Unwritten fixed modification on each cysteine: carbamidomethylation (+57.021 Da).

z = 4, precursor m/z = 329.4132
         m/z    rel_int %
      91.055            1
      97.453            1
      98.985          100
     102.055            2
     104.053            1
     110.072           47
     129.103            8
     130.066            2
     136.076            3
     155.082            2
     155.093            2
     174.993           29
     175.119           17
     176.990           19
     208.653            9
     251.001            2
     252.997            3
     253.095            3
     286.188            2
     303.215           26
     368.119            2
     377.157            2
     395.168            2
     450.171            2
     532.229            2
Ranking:
  HQEHHDDIKR, very high, 99%
Modifications: none
Elemental formula: C54H83N21O18
Intensity explained: 39%
Bond coverage: 5 of 9
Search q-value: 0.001
Fragment assignments: 175.119: y1+, 303.215: y2+, 208.653: y3++, 395.168: b3+, 532.229: b4+, 450.171: b7++, 286.188: y2-NH3+, 377.157: b3-H2O+, 368.119: internal HDD, 102.055: E immonium, 110.072: H immonium

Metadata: Proteolysis: trypsin. The mass spectrometer was Q Exactive Plus.